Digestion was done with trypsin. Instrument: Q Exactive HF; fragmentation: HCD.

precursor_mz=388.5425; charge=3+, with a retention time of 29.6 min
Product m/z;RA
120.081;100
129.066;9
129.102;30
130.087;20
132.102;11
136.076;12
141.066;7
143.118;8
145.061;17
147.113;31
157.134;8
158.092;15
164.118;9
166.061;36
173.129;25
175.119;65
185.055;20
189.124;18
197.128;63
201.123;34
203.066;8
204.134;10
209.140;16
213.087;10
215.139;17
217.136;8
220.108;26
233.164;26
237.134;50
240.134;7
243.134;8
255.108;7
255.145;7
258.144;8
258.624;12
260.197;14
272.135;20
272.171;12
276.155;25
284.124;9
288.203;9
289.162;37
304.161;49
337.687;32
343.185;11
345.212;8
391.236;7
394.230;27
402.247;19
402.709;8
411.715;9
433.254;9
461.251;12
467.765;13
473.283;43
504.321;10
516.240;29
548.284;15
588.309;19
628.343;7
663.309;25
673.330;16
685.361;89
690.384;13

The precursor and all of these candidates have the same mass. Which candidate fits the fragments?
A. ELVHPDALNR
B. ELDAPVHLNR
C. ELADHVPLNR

It is A, ELVHPDALNR.

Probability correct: 0.99
Marked peaks: 158.09 y1-NH3; 175.12 y1; 215.14 a2; 240.13 b4++; 243.13 b2; 272.14 y2-NH3; 284.12 int. PDA; 289.16 y2; 343.19 y6++; 402.25 y3; 402.71 y7-H2O++; 411.72 y7++; 461.25 y8++; 473.28 y4; 588.31 y5; 673.33 b6-H2O; 685.36 y6